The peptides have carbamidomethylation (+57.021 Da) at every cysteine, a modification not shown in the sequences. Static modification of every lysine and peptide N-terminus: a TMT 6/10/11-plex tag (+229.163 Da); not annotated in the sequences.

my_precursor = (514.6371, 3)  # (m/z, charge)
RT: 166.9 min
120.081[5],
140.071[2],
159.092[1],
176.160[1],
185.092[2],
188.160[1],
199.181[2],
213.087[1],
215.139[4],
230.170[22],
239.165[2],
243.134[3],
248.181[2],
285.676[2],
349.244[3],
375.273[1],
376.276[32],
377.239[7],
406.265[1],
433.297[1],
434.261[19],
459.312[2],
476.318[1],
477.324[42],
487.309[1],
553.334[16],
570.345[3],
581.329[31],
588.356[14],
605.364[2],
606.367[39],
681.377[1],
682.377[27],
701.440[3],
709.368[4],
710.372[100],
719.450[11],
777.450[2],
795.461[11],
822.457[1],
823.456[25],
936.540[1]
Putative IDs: {"FGFEIIETK": "very strong"}
Modified residues: only the fixed ones | Molecular formula: C68[13C]8H118N12[15N]2O19 | Error: -0.8 ppm | Matched intensity: 93% | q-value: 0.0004 | Source protein: N-alpha-acetyltransferase 50 (NAA50, Q9GZZ1) | Location: 127-135 | Taxon: Homo sapiens | Measured neutral mass: 1540.889 Da
Peak assignments:
710.372,b4+
477.324,y2+
606.367,y3+
376.276,y1+
581.329,b3+
682.377,a4+
823.456,b5+
230.170,whole tag
434.261,b2+
553.334,a3+
588.356,y3-H2O+
795.461,a5+
719.450,y4+
377.239,b1+
120.081,immonium F
215.139,int(EI-CO)
349.244,a1+
701.440,y4-H2O+
243.134,int(EI)
459.312,y2-H2O+
239.165,y2++
936.540,b6+
406.265,a2+

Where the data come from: Species: Homo sapiens. Sample details: material: lung tissue; clinical group: never-smoker lung adenocarcinoma without EGFR or ALK alteration; extract: tryptic peptides, high-pH reversed-phase fraction, global proteome; fraction: 13. Digestion protease: trypsin. Acquisition details: instrument Q Exactive, fragmentation HCD.